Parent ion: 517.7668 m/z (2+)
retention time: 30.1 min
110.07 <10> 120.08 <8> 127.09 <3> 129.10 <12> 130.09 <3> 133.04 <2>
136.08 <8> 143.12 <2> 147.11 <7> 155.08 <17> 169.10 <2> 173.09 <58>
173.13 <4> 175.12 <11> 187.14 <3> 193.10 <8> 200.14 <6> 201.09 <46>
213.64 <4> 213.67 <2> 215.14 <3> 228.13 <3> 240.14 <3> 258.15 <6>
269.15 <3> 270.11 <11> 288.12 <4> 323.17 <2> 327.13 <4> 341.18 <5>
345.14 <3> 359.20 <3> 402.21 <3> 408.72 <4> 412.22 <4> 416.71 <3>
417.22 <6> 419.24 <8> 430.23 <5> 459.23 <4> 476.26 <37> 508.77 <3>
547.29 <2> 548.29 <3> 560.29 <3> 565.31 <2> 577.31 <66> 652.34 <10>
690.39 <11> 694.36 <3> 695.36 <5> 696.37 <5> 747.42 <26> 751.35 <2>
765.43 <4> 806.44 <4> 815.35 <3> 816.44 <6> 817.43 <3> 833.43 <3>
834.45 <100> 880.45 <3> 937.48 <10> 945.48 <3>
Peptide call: AESGLTGPFR (confidence 0.99)
Modified residues: none | Calculated mass: 1033.5193 Da | Mass error: -0.2 ppm | Bond coverage: 7 of 9 | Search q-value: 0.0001 | Protein match: Xanthine dehydrogenase/oxidase (xdh, E7F022) | Position in protein: 1305-1314 | Residues the ladder does not order: A1-E2, P8-F9
Identified fragments: 175.12 y1, 419.24 y3, 476.26 y4, 577.31 y5, 690.39 y6, 747.42 y7, 834.45 y8, 201.09 b2, 288.12 b3, 345.14 b4, 402.21 y3-NH3, 459.23 y4-NH3, 560.29 y5-NH3, 816.44 y8-H2O, 408.72 y8-H2O 2+, 945.48 y9-H2O, 270.11 b3-H2O, 327.13 b4-H2O, 173.09 a2, 508.77 precursor-H2O 2+, 127.09 GP-CO internal, 155.08 GP internal, 187.14 LT-CO internal, 215.14 LT internal, 240.14 SGL-H2O internal, 258.15 SGL internal, 359.20 SGLT internal, 120.08 immonium F

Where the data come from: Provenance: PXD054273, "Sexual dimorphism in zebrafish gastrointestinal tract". The sample comes from Danio rerio. Sample conditions: material: gastrointestinal tract. Proteolytic enzyme: trypsin. For these measurements the instrument was Q Exactive HF and fragmentation was done by HCD.